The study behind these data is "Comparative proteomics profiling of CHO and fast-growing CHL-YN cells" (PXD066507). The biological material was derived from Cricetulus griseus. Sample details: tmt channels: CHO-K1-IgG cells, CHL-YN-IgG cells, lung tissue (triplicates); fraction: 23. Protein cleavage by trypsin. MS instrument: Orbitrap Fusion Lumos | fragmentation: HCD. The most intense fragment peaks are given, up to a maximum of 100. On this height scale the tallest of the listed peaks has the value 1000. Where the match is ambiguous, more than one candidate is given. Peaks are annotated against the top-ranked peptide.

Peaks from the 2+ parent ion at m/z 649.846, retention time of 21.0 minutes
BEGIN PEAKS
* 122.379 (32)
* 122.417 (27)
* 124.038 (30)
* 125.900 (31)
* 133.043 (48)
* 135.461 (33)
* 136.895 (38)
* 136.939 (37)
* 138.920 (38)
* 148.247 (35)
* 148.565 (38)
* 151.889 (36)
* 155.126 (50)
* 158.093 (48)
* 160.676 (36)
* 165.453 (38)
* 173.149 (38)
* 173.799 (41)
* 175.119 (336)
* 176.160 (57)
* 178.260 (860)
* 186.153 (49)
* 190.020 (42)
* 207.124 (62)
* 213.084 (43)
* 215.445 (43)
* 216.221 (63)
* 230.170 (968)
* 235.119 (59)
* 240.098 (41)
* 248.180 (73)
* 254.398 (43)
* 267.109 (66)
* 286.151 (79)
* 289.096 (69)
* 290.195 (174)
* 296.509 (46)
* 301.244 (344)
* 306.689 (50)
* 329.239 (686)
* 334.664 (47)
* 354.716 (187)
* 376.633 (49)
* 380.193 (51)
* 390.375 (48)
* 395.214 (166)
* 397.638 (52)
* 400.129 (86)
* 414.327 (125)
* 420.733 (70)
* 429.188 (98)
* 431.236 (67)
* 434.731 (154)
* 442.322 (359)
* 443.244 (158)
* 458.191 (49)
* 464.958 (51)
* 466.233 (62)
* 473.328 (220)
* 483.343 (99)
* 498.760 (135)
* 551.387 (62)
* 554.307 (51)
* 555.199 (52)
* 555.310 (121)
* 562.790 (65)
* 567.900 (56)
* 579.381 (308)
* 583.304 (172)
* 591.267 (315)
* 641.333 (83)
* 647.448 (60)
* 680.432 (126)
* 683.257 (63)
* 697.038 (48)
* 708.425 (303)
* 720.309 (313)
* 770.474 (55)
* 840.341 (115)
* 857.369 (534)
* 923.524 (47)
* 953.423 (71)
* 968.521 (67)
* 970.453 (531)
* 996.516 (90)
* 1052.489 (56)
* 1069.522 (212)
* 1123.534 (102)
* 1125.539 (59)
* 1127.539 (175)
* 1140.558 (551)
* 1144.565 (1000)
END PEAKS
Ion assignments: 175.119 y1; 431.236 y3; 591.267 y4; 720.309 y5; 857.369 y6; 429.188 y6^2+; 970.453 y7; 329.239 b1; 442.322 b2; 579.381 b3; 708.425 b4; 354.716 b4^2+; 434.731 b5^2+; 996.516 b6; 498.760 b6^2+; 562.790 b7^2+; 158.093 y1-17; 286.151 y2-17; 840.341 y6-17; 953.423 y7-17; 301.244 a1; 414.327 a2; 551.387 a3; 680.432 a4; 968.521 a6; 641.333 precursor-17^2+; 267.109 int(HE); 289.096 int(C[+57.0215]Q); 380.193 int(IHE); 555.199 int(HEC[+57.0215]Q); 133.043 imm. C(cam); 230.170 whole tag
ID: [+229.1629]-VIHEC[+57.0215]QQR, 0.99
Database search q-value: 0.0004
Protein match: Cullin-2 (Cul2, G3HT32)
Residues: 262-269
Taxon: Cricetulus griseus
Measured neutral mass: 1297.677 Da
Order not fixed by the main ion series: none